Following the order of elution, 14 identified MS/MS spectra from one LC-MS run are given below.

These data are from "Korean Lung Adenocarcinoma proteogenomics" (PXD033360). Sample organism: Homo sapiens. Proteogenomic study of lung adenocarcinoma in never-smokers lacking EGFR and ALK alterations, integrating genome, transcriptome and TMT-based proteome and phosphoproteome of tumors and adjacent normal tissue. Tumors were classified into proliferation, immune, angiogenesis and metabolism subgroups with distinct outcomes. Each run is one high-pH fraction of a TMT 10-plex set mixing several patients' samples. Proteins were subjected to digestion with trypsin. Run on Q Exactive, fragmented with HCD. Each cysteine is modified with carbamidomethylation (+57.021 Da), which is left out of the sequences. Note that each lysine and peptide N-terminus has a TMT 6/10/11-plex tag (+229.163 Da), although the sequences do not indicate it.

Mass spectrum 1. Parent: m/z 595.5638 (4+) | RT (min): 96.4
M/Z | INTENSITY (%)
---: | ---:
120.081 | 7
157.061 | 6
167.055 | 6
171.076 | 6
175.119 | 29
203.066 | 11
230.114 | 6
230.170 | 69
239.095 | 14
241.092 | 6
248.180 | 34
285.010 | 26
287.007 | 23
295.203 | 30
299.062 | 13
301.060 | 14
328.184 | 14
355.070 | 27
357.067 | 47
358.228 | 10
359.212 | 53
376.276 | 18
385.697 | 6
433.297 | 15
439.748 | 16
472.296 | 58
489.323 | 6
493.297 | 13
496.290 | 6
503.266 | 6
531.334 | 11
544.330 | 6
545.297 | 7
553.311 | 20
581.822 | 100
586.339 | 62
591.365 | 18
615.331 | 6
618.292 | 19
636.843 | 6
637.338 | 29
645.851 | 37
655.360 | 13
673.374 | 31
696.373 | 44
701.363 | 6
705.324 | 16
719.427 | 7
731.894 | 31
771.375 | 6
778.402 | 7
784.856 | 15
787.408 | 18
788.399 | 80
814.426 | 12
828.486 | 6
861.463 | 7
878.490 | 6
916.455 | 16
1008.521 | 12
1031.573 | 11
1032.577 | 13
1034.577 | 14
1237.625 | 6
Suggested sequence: EINSDQATQGNISSDRGK as its M+1 isotope
Certainty: near certain, 99%
From protein: Sister chromatid cohesion protein PDS5 homolog A (PDS5A, Q29RF7); Location: 1220-1237
Peak identities: SD internal 203.066; TQ internal 230.114; whole tag 230.170; y3^2+ 295.203; b1 359.212; y1 376.276; y2 433.297; y6^2+ 439.748; b2 472.296; y7^2+ 496.290; y8^2+ 553.311; y9^2+ 581.822; b3 586.339; y10-H2O^2+ 636.843; y10-NH3^2+ 637.338; y10^2+ 645.851; b4-H2O 655.360; b4 673.374; y11^2+ 696.373; y12^2+ 731.894; b5-NH3 771.375; y13-NH3^2+ 787.408; b5 788.399; y6-NH3 861.463; y6 878.490; b6 916.455

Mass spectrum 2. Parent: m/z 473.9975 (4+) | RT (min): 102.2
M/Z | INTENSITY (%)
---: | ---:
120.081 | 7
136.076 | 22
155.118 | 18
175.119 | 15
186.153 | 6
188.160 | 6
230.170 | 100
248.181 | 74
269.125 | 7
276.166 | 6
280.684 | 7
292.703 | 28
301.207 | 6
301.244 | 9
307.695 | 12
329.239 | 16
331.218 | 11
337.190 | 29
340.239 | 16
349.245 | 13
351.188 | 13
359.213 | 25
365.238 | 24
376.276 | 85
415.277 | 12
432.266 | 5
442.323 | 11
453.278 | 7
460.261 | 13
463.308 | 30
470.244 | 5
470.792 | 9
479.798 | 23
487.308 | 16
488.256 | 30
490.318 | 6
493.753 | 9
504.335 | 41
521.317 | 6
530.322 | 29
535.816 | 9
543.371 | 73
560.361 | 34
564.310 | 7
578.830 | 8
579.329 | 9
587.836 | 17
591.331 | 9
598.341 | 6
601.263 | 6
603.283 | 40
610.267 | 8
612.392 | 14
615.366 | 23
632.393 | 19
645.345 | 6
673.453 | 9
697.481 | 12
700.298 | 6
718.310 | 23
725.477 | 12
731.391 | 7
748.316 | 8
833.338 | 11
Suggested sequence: EEDDDTERLPSK as its M+1 isotope
Certainty: near certain, 99%
From protein: Protein canopy homolog 4 (CNPY4, Q8N129); Location: 26-37
Peak identities: whole tag 230.170; y3^2+ 280.684; a1 331.218; b1 359.213; y1 376.276; y5^2+ 415.277; a2 460.261; y2 463.308; b2-H2O 470.244; y6-H2O^2+ 470.792; y6^2+ 479.798; b2 488.256; y7-H2O^2+ 521.317; y7^2+ 530.322; y3 560.361; y8-H2O^2+ 578.830; y8-H2O^2+ isotope 579.329; y8^2+ 587.836; b8-H2O^2+ 601.263; b3 603.283; b8^2+ 610.267; y9^2+ 645.345; b4-H2O 700.298; b4 718.310; b5 833.338

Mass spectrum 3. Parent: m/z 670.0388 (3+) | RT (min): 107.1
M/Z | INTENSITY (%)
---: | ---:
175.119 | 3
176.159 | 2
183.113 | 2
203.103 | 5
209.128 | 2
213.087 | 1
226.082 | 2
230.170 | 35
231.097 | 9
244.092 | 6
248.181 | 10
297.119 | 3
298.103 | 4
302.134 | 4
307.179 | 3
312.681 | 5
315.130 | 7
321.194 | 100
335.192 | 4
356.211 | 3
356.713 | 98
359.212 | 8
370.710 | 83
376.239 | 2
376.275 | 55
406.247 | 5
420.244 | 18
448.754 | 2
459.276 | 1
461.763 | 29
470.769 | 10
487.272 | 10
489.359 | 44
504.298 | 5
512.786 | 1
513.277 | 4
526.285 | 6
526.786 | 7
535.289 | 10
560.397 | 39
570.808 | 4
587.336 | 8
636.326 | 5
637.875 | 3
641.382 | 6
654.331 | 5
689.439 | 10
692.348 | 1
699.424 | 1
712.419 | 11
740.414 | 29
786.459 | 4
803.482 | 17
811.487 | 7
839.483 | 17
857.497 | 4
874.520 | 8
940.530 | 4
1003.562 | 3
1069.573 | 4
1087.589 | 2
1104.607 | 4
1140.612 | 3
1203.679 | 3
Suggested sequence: EQM[Oxidation]VAVTEANEALK as its M+1 isotope
Certainty: very likely, 90%
From protein: Golgin subfamily A member 3 (GOLGA3, Q08378); Location: 944-957
Peak identities: whole tag 230.170; EAN-H2O internal 297.119; TEA internal 302.134; EAN internal 315.130; b1 359.212; y1 376.275; a2 459.276; b2 487.272; y2 489.359; y3 560.397; y4 689.439; b5-CH4SO 740.414; y5-NH3 786.459; y5 803.482; b6-CH4SO 839.483; y6-NH3 857.497; y6 874.520; b7-CH4SO 940.530; y7 1003.562; b8-CH4SO 1069.573; y8-NH3 1087.589; y8 1104.607; b9-CH4SO 1140.612; y9 1203.679

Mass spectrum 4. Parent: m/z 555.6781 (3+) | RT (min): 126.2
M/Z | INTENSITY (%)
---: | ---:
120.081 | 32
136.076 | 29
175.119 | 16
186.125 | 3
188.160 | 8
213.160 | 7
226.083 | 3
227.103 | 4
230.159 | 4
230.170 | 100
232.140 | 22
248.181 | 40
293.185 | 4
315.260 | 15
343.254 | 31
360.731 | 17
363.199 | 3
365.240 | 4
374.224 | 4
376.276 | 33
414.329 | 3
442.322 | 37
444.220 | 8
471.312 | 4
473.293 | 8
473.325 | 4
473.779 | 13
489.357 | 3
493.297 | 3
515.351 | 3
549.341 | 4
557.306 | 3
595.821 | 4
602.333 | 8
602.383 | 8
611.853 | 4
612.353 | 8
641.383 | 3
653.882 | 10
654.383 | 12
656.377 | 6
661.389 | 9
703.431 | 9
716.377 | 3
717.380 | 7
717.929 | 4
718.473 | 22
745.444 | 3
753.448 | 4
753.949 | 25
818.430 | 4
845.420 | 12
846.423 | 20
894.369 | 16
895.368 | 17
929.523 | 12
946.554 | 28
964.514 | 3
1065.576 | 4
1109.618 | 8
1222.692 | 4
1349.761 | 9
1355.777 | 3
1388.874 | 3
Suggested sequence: LVLYPETSRK as its M+1 isotope
Certainty: near certain, 99%
From protein: Torsin-4A (TOR4A, Q9NXH8); Location: 99-108
Peak identities: immonium Y 136.076; whole tag 230.170; a1 315.260; b1 343.254; y4^2+ 360.731; y1 376.276; a2 414.329; b2 442.322; y6^2+ 473.779; y2-NH3 515.351; precursor-H2O^3+ 549.341; y3-NH3 602.383; y8^2+ 611.853; y8^2+ isotope 612.353; y9^2+ 661.389; y4-NH3 703.431; b4 718.473; y6-NH3 929.523; y6 946.554; y7 1109.618; y8 1222.692

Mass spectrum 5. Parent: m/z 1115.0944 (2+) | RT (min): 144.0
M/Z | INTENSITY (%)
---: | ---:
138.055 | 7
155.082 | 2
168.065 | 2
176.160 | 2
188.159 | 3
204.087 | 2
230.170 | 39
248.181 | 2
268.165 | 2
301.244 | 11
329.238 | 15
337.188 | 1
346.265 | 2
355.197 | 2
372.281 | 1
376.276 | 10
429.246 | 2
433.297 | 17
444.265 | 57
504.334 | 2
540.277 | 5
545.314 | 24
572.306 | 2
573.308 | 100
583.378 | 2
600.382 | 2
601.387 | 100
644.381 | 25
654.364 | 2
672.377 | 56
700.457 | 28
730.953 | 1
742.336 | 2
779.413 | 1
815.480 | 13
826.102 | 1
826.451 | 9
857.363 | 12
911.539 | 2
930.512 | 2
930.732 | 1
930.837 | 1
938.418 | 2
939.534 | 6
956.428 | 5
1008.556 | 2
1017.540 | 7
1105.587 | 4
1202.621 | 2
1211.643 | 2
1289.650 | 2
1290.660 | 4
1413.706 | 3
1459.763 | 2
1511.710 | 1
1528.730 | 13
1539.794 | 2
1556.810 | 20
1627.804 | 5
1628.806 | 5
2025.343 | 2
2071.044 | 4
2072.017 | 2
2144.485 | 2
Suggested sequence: VDEVPGLSGQSDDVPAGK as its M+1 isotope
Certainty: near certain, 99%
From protein: Breast carcinoma-amplified sequence 1 (BCAS1, O75363); Location: 224-241
Peak identities: PG internal 155.082; whole tag 230.170; PGL internal 268.165; a1 301.244; b1 329.238; PGLS internal 355.197; y1 376.276; y2 433.297; b2 444.265; y3 504.334; PGLSGQ internal 540.277; a3 545.314; b3 573.308; y4-H2O 583.378; y4 601.387; a4 644.381; b4-H2O 654.364; b4 672.377; y5 700.457; y6 815.480; b6 826.451; a7 911.539; y7 930.512; b7 939.534; b8-H2O 1008.556; y8 1017.540; precursor-H2O^2+ 1105.587; y10 1202.621; b10 1211.643; y11 1289.650; y11 isotope 1290.660; b12 1413.706; y13 1459.763; b13-NH3 1511.710; b13 1528.730; y14-NH3 1539.794; y14 1556.810; b14 1627.804; b14 isotope 1628.806

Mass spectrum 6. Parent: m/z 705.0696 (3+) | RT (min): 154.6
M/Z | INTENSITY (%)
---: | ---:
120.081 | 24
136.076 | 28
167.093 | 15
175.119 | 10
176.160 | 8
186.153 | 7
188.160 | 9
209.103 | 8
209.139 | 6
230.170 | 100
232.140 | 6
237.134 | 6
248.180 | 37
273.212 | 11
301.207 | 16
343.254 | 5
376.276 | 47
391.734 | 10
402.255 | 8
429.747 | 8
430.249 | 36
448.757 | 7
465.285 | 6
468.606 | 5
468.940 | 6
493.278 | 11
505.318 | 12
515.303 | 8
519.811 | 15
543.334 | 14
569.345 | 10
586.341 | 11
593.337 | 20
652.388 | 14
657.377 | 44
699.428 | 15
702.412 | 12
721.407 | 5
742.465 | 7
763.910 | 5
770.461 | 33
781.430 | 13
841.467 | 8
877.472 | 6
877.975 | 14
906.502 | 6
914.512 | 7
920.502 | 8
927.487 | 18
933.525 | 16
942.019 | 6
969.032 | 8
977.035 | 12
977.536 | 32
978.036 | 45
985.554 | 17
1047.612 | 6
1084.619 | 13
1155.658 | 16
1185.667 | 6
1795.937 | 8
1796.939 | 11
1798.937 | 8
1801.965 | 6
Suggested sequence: AEINLYLQREFEK as its M+2 isotope
Certainty: near certain, 99%
From protein: Peptidyl-prolyl cis-trans isomerase FKBP7 (FKBP7, Q9Y680); Location: 168-180
Peak identities: immonium F 120.081; immonium Y 136.076; whole tag 230.170; a1 273.212; b1 301.207; y1 376.276; a2 402.255; b2 430.249; y2 505.318; b3 543.334; y3 652.388; b4 657.377; b10-H2O^2+ 721.407; a5 742.465; b5 770.461; y4 781.430; y5-NH3 920.502; b6 933.525

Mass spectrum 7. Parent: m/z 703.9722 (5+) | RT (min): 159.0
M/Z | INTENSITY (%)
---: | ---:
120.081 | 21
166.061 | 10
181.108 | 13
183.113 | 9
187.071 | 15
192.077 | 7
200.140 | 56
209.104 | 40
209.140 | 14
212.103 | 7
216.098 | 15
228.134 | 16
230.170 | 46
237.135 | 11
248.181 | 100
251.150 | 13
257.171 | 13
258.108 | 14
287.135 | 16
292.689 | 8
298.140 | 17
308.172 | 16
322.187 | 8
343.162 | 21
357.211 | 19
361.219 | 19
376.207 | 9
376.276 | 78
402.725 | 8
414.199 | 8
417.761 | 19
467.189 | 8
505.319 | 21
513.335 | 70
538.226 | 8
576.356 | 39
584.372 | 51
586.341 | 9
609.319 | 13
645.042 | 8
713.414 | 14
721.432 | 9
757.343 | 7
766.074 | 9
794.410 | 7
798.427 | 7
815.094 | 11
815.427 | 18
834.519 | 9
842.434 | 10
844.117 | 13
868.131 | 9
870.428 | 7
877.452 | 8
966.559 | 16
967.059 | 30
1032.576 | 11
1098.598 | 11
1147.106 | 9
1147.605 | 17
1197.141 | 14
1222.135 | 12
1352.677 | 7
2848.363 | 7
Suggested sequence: RSTTELGENLQELRDLTQEMEVHAEK as its M+1 isotope
Certainty: very likely, 90%
From protein: Utrophin (UTRN, P46939); Location: 2110-2135
Peak identities: whole tag 230.170; y4^2+ 357.211; y1 376.276; b5^2+ 402.725; y2 505.319; y3 576.356; b9^2+ 609.319; y4 713.414; b12^2+ 794.410; b19^3+ 815.094; b19^3+ isotope 815.427; b13-NH3^2+ 842.434; b19^2+ 1222.135

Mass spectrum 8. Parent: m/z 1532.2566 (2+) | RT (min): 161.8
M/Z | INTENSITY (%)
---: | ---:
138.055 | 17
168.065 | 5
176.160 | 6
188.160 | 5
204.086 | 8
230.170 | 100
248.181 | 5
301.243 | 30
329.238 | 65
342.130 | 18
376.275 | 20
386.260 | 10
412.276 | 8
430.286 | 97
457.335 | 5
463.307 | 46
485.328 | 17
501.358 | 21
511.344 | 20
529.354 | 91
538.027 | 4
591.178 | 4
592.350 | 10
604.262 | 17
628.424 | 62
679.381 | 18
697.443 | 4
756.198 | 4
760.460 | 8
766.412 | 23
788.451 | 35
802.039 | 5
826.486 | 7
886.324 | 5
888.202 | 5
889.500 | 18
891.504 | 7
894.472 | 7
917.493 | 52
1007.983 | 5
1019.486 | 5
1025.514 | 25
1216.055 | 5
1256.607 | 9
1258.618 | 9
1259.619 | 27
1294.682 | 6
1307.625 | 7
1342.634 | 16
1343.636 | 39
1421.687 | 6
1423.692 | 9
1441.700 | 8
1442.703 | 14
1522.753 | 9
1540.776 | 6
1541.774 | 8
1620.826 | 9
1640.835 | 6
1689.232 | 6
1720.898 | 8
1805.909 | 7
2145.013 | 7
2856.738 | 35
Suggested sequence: VTVVCEPEDYVVVSTEMQSSESK as its M+3 isotope
Certainty: very likely, 90%
From protein: Bifunctional purine biosynthesis protein ATIC (ATIC, P31939); Location: 142-164
Peak identities: whole tag 230.170; a1 301.243; b1 329.238; PED internal 342.130; y1 376.275; b2-H2O 412.276; b2 430.286; y2 463.307; a3 501.358; b3-H2O 511.344; b3 529.354; y3 592.350; PEDYV internal 604.262; b4 628.424; y4 679.381; a5 760.460; y5 766.412; b5 788.451; a6 889.500; y6 894.472; b6 917.493; y7 1025.514; b9 1258.618; b9 isotope 1259.619; y10 1342.634; y10 isotope 1343.636; b10 1421.687; y11-H2O 1423.692; y11 1441.700; y11 isotope 1442.703; y12-H2O 1522.753; y12 1540.776; y12 isotope 1541.774; b14 1805.909

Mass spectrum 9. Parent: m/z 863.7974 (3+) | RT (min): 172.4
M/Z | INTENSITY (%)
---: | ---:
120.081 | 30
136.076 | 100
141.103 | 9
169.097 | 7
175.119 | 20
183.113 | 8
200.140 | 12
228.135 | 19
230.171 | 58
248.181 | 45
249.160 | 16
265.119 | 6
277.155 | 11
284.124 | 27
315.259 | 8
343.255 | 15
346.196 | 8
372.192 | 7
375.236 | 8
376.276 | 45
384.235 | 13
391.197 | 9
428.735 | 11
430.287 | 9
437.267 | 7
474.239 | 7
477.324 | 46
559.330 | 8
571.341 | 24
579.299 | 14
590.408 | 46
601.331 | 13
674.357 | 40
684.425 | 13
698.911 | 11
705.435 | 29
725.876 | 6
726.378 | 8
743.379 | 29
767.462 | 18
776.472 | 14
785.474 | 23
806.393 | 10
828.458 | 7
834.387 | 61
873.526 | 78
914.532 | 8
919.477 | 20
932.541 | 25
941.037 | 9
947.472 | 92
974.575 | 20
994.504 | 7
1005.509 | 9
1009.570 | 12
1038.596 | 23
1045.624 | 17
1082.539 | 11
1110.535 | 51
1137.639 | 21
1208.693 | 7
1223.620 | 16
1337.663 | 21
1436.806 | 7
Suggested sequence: LSEDCLYLNIYTPADLTK as its M+2 isotope
Certainty: near certain, 99%
Peak identities: immonium Y 136.076; PA-CO internal 141.103; PA internal 169.097; LN-CO internal 200.140; LN internal 228.135; whole tag 230.171; LY-CO internal 249.160; YT internal 265.119; LY internal 277.155; PAD internal 284.124; a1 315.259; b1 343.255; y1 376.276; YLN internal 391.197; b2 430.287; y6^2+ 437.267; y2 477.324; b3 559.330; y3 590.408; b4 674.357; y4 705.435; y5 776.472; a5 806.393; b5 834.387; y6 873.526; a6 919.477; b6 947.472; y7 974.575; a7 1082.539; b7 1110.535; y8 1137.639; b8 1223.620; b9 1337.663

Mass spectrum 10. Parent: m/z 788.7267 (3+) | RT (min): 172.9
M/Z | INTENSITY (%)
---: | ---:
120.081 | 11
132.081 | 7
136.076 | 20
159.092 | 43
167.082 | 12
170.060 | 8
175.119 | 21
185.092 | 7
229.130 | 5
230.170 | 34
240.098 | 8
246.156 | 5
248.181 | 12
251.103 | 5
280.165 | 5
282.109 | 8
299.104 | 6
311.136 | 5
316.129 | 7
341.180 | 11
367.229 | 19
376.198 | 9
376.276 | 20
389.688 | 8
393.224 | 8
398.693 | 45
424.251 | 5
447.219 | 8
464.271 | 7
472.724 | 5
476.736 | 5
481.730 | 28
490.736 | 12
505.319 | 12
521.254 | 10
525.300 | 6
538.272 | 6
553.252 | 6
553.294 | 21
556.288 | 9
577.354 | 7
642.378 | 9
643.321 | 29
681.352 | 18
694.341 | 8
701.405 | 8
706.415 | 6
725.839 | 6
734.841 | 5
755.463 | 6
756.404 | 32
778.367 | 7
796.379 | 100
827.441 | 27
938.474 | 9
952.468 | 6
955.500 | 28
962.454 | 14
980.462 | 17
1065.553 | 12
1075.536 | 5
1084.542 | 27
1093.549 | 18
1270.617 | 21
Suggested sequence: HGEQDPSLWEQALSYFAR as its M+1 isotope
Certainty: near certain, 99%
From protein: Vacuolar protein sorting-associated protein 11 homolog (VPS11, Q9H270); Location: 712-729
Peak identities: immonium F 120.081; immonium Y 136.076; immonium W 159.092; PS-H2O internal 167.082; y1 175.119; PS internal 185.092; y2-NH3 229.130; whole tag 230.170; y2 246.156; SY internal 251.103; WE internal 316.129; b4^2+ 341.180; b1 367.229; y3-NH3 376.198; b5-H2O^2+ 389.688; y3 393.224; b5^2+ 398.693; b2 424.251; b6^2+ 447.219; b7-H2O^2+ 481.730; b7^2+ 490.736; a3 525.300; b8-H2O^2+ 538.272; b3 553.294; y4 556.288; y5 643.321; b4 681.352; y6 756.404; b5-H2O 778.367; b5 796.379; y7 827.441; y8-NH3 938.474; a7 952.468; y8 955.500; b7-H2O 962.454; b7 980.462; a8 1065.553; b8-H2O 1075.536; y9 1084.542; b8 1093.549; y10 1270.617

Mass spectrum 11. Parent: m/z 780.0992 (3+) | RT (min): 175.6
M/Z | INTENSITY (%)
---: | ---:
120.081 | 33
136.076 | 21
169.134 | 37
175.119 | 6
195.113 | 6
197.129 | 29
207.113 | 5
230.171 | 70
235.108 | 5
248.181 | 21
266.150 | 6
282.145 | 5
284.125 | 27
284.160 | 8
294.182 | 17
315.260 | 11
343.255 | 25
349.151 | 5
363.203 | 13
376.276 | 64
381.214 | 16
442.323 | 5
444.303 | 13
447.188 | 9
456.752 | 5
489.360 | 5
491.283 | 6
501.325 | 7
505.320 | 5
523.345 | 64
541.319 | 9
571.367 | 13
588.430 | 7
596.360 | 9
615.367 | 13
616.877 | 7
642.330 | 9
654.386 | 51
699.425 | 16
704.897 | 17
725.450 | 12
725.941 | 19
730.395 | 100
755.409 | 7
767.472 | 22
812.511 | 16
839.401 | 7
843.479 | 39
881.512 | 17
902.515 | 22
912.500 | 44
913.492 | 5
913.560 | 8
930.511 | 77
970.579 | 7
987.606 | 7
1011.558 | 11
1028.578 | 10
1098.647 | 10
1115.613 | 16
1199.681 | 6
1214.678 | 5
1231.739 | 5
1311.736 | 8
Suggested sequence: ITGNDLSPPVSFNLMFK
Certainty: near certain, 99%
From protein: Glycine--tRNA ligase (GARS1, P41250); Location: 267-283; Termini: one end was not made by the enzyme
Peak identities: immonium F 120.081; PV-CO internal 169.134; PP internal 195.113; PV internal 197.129; SF-CO internal 207.113; whole tag 230.171; SF internal 235.108; PVS-H2O internal 266.150; SPP internal 282.145; PVS internal 284.160; PPV internal 294.182; a1 315.260; b1 343.255; SFN internal 349.151; y1 376.276; SPPV internal 381.214; b2 444.303; b3 501.325; y2 523.345; b4 615.367; PPVSFN internal 642.330; y3 654.386; y10^2+ 704.897; b5 730.395; y4 767.472; b6 843.479; y5 881.512; a7 902.515; b7-H2O 912.500; b7-NH3 913.492; b7 930.511; y6-NH3 1011.558; y6 1028.578; y7 1115.613; y8 1214.678; y9 1311.736

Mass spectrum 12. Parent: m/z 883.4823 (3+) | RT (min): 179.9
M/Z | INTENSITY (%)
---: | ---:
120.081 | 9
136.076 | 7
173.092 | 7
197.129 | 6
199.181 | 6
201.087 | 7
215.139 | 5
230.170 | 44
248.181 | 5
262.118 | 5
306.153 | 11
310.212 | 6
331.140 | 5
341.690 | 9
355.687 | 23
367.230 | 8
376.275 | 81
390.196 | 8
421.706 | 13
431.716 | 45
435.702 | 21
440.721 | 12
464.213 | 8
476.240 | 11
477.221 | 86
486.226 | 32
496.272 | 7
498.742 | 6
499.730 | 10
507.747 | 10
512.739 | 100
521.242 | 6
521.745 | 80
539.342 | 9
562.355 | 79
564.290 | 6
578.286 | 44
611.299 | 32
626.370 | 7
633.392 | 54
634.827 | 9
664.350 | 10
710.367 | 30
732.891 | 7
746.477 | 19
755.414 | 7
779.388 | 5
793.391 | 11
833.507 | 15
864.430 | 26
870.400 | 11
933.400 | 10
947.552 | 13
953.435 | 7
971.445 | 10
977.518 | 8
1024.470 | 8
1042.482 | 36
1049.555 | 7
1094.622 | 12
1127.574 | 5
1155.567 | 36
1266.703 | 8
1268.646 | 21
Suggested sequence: HEDVCTALLITAFNSLAWK as its M+1 isotope
Certainty: near certain, 99%
From protein: Exportin-5 (XPO5, Q9HAV4); Location: 1021-1039
Peak identities: immonium F 120.081; TA internal 173.092; IT-H2O internal 197.129; IT internal 215.139; whole tag 230.170; FN internal 262.118; b3^2+ 306.153; b4^2+ 355.687; b1 367.230; y1 376.275; b5^2+ 435.702; b6-H2O^2+ 477.221; b6^2+ 486.226; b2 496.272; b7-H2O^2+ 512.739; b7^2+ 521.745; y2 562.355; b8^2+ 578.286; b3 611.299; y3 633.392; b9^2+ 634.827; b4 710.367; b11-H2O^2+ 732.891; y4 746.477; y5 833.507; b5 870.400; y6 947.552; b6-H2O 953.435; b6 971.445; b7-H2O 1024.470; b7 1042.482; y7 1094.622; b18-H2O^2+ 1127.574; b8 1155.567; y9 1266.703; b9 1268.646

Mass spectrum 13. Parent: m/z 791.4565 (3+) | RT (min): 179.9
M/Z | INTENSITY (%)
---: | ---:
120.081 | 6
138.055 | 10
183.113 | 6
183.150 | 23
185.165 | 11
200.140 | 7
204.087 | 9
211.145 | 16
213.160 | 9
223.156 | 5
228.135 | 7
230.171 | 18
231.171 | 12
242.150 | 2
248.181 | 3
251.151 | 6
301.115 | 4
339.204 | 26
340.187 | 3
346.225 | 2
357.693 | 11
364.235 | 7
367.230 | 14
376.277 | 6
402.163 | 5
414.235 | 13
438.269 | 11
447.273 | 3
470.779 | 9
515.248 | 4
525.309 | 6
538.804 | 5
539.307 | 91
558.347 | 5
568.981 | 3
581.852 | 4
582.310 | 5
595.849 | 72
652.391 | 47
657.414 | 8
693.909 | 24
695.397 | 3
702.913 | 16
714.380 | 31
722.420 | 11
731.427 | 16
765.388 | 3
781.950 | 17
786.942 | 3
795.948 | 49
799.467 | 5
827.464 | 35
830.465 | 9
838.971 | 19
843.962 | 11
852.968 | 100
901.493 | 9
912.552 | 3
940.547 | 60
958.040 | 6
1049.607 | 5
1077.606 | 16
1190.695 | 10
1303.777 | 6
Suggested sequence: HAFEIIHLLTGENPLQVLV
Certainty: near certain, 99%
From protein: Small ribosomal subunit protein uS7 (RPS5, P46782); Location: 95-113; Termini: one end was not made by the enzyme
Peak identities: immonium F 120.081; PL-CO internal 183.150; QV-CO internal 200.140; PL internal 211.145; y2-H2O 213.160; IH-CO internal 223.156; QV internal 228.135; whole tag 230.171; y2 231.171; LQ internal 242.150; IH internal 251.151; GEN internal 301.115; PLQ internal 339.204; b4^2+ 357.693; IIH internal 364.235; b1 367.230; TGEN internal 402.163; b5^2+ 414.235; b2 438.269; b6^2+ 470.779; b7^2+ 539.307; b8^2+ 595.849; b9^2+ 652.391; b10-H2O^2+ 693.909; b10^2+ 702.913; b4 714.380; b11-H2O^2+ 722.420; b11^2+ 731.427; b12-H2O^2+ 786.942; b12^2+ 795.948; a5 799.467; b5 827.464; b13-H2O^2+ 843.962; b13^2+ 852.968; b14^2+ 901.493; a6 912.552; b6 940.547; b15^2+ 958.040; a7 1049.607; b7 1077.606; b8 1190.695; b9 1303.777

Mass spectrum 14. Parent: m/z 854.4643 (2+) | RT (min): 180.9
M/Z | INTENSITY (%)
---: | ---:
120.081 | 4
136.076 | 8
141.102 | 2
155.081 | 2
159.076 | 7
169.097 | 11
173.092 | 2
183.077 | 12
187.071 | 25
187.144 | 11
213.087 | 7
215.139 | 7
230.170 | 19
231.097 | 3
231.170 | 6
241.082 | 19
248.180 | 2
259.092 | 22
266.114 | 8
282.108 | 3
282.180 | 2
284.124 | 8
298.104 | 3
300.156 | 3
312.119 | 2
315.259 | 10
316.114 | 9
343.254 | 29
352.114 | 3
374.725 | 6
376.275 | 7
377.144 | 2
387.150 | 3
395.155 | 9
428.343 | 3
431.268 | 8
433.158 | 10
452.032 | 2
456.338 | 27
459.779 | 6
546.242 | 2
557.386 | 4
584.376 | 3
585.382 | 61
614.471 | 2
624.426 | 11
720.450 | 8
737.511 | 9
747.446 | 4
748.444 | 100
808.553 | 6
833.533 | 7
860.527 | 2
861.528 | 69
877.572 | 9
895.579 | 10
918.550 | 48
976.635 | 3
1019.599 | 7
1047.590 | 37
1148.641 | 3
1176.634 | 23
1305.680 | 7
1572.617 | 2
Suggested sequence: IIEYIGEEEATLV
Certainty: near certain, 99%
From protein: RNA-binding protein 25 (RBM25, P49756); Location: 779-791; Termini: one end was not made by the enzyme
Peak identities: immonium Y 136.076; AT-H2O internal 155.081; GE-CO internal 159.076; AT internal 173.092; GE internal 187.071; TL-CO internal 187.144; TL internal 215.139; whole tag 230.170; EE-CO internal 231.097; y2 231.170; EE-H2O internal 241.082; EE internal 259.092; GEE-H2O internal 298.104; IGE internal 300.156; a1 315.259; GEE internal 316.114; b1 343.254; a2 428.343; b2 456.338; a3 557.386; b3 585.382; a4 720.450; b4 748.444; a5 833.533; b5 861.528; b6 918.550; a7 1019.599; b7 1047.590; a8 1148.641; b8 1176.634; b9 1305.680